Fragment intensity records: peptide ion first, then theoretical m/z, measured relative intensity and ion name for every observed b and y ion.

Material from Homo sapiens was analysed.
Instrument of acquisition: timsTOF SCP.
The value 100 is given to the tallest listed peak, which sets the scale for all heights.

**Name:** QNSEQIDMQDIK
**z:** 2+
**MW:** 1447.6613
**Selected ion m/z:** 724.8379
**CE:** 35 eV
ProductMz	Intensity	assignment
243.11	67	b2
260.20	73	y2
375.22	52	y3
459.18	100	b4
503.28	61	y4
587.24	9	b5
634.32	77	y5
700.33	39	b6
749.35	78	y6
815.35	32	b7
862.43	18	y7
990.49	38	y8
1119.54	35	y9
1206.57	53	y10

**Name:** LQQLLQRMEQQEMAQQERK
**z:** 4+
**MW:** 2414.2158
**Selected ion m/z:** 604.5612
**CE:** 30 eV
ProductMz	Intensity	assignment
242.15	52	b2
303.21	22	y2
370.21	77	b3
432.26	42	y3
445.73	68	y7 2+
483.29	48	b4
510.25	71	y8 2+
560.32	33	y4
574.28	81	y9 2+
596.38	25	b5
634.84	31	b10 2+
638.31	69	y10 2+
688.37	31	y5
698.87	12	b11 2+
759.41	75	y6
768.35	53	y12 2+
890.45	16	y7
910.43	66	y14 2+
966.97	100	y15 2+
1019.49	42	y8

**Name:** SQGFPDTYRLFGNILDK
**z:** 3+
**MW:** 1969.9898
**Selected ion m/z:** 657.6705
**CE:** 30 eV
ProductMz	Intensity	assignment
273.12	45	b3
375.22	33	y3
420.19	27	b4
488.31	34	y4
517.24	4	b5
602.35	32	y5
670.37	54	y11 2+
727.89	11	y12 2+
733.32	14	b7
776.41	53	y13 2+
849.95	100	y14 2+
878.46	74	y15 2+
919.52	30	y8
942.49	28	y16 2+

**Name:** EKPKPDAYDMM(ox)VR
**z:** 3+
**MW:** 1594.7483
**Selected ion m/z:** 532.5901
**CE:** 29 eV
ProductMz	Intensity	assignment
274.19	83	y2
421.22	36	y3
552.26	48	y4
557.24	75	y9 2+
621.29	50	y10 2+
667.29	66	y5
669.81	60	y11 2+
733.86	100	y12 2+
830.35	42	y6
901.39	6	y7
929.47	13	b8
1113.47	31	y9

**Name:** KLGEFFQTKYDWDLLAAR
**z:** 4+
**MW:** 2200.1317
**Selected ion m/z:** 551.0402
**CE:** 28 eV
ProductMz	Intensity	assignment
317.19	83	y3
428.25	48	b4
430.28	67	y4
543.36	16	y5
575.32	92	b5
621.83	100	b10 2+
722.39	41	b6
740.38	58	y12 2+
772.38	42	b12 2+
942.98	7	b15 2+
951.49	7	b8

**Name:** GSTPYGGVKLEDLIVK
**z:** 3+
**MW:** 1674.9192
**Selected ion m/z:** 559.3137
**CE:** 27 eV
ProductMz	Intensity	assignment
246.18	24	y2
472.35	27	y4
479.30	25	y8 2+
480.76	21	b10 2+
557.35	14	y10 2+
585.86	51	y11 2+
587.38	18	y5
667.39	22	y12 2+
715.88	39	b14 2+
715.92	100	y13 2+
716.42	59	y6
766.44	40	y14 2+
829.50	17	y7

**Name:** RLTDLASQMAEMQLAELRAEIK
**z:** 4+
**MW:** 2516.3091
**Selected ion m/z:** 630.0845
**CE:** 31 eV
ProductMz	Intensity	assignment
379.21	100	b7 2+
486.27	73	b4
599.35	22	b5
670.39	62	b6
751.41	93	y13 2+
757.42	64	b7
816.93	95	y14 2+
858.50	58	y7

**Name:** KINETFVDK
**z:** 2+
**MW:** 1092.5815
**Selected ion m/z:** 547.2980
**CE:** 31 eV
ProductMz	Intensity	assignment
262.14	72	y2
356.23	32	b3
361.21	62	y3
508.28	35	y4
586.32	70	b5
609.32	82	y5
733.39	50	b6
738.37	43	y6
852.41	100	y7
947.48	41	b8
965.49	61	y8

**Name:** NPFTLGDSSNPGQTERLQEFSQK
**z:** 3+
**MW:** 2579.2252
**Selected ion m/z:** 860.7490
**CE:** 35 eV
ProductMz	Intensity	assignment
359.17	63	b3
362.20	63	y3
440.23	29	y7 2+
460.22	50	b4
573.30	54	b5
630.32	88	b6
633.33	78	y10 2+
725.87	64	y12 2+
745.35	14	b7
774.39	100	y13 2+
874.93	32	y15 2+
918.45	33	y16 2+
919.42	34	b9
975.96	62	y17 2+
1004.47	81	y18 2+
1061.01	56	y19 2+
1111.54	57	y20 2+
1185.07	49	y21 2+